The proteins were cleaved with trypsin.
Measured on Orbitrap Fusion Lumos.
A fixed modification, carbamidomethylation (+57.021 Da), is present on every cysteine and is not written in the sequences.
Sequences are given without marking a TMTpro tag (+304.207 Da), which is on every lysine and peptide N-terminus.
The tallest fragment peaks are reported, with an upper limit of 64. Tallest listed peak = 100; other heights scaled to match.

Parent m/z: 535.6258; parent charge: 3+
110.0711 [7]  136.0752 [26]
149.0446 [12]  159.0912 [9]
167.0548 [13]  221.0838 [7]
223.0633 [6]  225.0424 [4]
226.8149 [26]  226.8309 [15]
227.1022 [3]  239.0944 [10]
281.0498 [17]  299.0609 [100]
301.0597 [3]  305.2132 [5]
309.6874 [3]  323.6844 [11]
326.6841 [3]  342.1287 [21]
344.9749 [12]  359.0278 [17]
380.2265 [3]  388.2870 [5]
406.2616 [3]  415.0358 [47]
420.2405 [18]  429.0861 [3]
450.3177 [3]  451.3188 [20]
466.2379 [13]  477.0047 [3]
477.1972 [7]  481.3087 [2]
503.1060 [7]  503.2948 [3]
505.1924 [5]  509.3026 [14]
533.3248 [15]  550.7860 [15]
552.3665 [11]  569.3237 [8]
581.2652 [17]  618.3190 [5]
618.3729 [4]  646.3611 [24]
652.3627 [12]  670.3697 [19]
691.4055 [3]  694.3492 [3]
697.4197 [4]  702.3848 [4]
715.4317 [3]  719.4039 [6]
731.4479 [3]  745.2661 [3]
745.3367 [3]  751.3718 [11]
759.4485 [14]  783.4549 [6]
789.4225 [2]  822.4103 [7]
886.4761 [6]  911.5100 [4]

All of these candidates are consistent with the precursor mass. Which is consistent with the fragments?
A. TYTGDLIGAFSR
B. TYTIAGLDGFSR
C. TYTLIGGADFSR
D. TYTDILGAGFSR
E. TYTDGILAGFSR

Option B: TYTIAGLDGFSR.

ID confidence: almost certain, 99%
Peak labels: 466.2379: y4 | 581.2652: y5 | 694.3492: y6 | 751.3718: y7 | 822.4103: y8 | 406.2616: b1 | 569.3237: b2 | 670.3697: b3 | 783.4549: b4 | 911.5100: b6 | 652.3627: b3-H2O | 136.0752: immonium Y | 305.2132: intact tag